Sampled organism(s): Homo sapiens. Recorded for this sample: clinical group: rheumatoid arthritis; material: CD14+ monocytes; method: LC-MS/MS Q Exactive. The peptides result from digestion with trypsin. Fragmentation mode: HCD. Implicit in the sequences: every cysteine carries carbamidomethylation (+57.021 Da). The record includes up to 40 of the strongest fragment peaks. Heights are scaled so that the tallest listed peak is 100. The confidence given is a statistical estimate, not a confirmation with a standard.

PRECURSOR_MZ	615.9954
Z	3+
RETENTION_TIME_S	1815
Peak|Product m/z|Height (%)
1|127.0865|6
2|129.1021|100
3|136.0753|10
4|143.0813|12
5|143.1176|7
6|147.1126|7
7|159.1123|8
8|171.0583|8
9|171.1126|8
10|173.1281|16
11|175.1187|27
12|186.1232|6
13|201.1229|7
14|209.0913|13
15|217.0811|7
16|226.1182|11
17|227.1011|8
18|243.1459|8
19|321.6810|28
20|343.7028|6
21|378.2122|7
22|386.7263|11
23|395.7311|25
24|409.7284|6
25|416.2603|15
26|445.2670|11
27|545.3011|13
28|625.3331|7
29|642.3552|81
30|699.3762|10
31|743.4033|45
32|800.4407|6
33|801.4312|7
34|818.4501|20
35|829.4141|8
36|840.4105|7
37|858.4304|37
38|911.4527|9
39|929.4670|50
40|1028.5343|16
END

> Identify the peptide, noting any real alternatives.
* NKGKGFSVVADTPELQR	98%

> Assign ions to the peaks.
[(642.3552, "y5"), (929.4670, "y8"), (743.4033, "y6"), (858.4304, "y7"), (321.6810, "y5 2+"), (175.1187, "y1"), (818.4501, "b8"), (1028.5343, "y9"), (416.2603, "y3"), (209.0913, "int(PE-H2O)"), (545.3011, "y4"), (226.1182, "b2-NH3"), (911.4527, "y8-H2O"), (227.1011, "int(PE)"), (171.1126, "int(VA)"), (243.1459, "b2"), (143.1176, "int(VA-CO)"), (625.3331, "y5-NH3"), (801.4312, "b8-NH3"), (217.0811, "int(DT)"), (800.4407, "b8-H2O"), (409.7284, "b8 2+"), (186.1232, "int(KG)")]

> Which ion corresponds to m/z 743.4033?
You are looking at y6 at m/z 743.4033, which corresponds to the last 6 residues (TPELQR), charge 1+.